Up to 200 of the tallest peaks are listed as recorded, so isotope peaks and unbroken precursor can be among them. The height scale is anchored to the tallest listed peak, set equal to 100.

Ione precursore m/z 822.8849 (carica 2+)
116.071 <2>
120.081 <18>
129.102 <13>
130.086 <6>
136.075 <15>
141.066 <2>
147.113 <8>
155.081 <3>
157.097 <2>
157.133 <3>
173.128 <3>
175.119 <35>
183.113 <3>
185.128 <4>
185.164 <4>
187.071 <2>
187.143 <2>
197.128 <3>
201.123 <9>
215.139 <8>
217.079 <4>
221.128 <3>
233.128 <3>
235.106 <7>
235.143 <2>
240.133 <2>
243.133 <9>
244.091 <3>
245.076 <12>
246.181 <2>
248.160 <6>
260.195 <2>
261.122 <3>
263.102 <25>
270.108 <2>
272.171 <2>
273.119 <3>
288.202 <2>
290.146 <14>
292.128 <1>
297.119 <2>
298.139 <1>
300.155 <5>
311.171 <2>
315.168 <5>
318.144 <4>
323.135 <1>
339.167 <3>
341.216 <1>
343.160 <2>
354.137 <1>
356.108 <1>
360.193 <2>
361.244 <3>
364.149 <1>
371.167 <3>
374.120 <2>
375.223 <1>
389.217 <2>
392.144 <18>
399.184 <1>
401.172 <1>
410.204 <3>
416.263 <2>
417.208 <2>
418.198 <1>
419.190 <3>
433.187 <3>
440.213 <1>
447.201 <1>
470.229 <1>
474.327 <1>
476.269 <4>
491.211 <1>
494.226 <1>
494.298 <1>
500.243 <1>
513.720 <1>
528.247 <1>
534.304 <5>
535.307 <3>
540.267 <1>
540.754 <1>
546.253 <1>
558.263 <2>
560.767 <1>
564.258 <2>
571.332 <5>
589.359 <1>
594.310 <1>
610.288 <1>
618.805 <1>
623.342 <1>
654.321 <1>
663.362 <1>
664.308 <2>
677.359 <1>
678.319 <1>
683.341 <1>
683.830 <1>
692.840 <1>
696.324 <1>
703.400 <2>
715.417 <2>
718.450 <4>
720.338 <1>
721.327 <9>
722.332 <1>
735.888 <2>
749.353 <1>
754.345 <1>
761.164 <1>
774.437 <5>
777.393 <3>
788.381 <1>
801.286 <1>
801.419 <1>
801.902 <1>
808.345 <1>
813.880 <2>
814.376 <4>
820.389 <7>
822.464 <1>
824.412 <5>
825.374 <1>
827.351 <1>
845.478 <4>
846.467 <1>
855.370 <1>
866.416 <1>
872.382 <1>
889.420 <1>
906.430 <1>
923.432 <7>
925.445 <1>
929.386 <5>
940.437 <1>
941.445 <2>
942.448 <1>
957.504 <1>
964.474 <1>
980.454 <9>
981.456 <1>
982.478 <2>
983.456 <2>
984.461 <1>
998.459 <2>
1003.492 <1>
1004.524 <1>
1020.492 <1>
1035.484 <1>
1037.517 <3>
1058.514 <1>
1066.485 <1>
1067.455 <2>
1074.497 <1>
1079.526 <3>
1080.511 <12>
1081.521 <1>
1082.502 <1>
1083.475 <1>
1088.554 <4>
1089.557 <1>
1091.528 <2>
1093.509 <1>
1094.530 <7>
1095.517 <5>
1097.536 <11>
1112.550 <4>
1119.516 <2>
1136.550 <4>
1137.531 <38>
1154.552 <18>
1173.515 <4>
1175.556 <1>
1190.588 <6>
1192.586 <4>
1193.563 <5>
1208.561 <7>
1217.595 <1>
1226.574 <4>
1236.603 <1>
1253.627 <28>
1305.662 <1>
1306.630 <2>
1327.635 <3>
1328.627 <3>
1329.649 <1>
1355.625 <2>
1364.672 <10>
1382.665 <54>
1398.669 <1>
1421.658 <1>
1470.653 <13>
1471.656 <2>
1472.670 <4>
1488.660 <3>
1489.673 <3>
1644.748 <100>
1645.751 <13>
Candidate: FDEVGPYVYREDR
Reliability: near certain
Elemental formula: C74H105N19O24
Monoisotopic mass: 1643.7580 Da
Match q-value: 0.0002
Precursor neutral mass: 1643.755 Da
Stretches of unproven order: P6-Y7, V8-R10
Matched peaks:
120.081  Imm-F
129.102  internal VG-CO
136.075  Imm-Y
155.081  internal GP
157.097  internal VG
175.119  y1+
233.128  internal PY-CO
235.106  a2+
245.076  internal DE
261.122  internal PY
263.102  b2+
273.119  y2-NH3+
290.146  y2+
318.144  internal GPY
360.193  internal PYV
364.149  a3+
392.144  b3+
410.204  y6-H2O++
419.190  y3+
491.211  b4+
540.267  y8-H2O++
540.754  y8-NH3++
558.263  y4-NH3+
618.805  y10-NH3++
678.319  b11++
720.338  y5-H2O+
721.327  y5-NH3+
722.332  y5-NH3+ iso1
749.353  y12++
808.345  b7+
813.880  precursor-H2O++
814.376  precursor-NH3++
820.389  y6-NH3+
982.478  y7-H2O+
983.456  y7-NH3+
984.461  y7-NH3+ iso1
1079.526  y8-H2O+
1080.511  y8-NH3+
1081.521  y8-NH3+ iso1
1097.536  y8+
1136.550  y9-H2O+
1137.531  y9-NH3+
1154.552  y9+
1208.561  b10-H2O+
1226.574  b10+
1236.603  y10-NH3+
1253.627  y10+
1327.635  a11+
1328.627  a11+ iso1
1355.625  b11+
1382.665  y11+
1470.653  b12+
1471.656  b12+ iso1

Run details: Source organism: Schistosoma mansoni. Sample details: material: male posterior third (back end); time: adult, 45 days after mouse infection; sex: male. Cleaved with trypsin.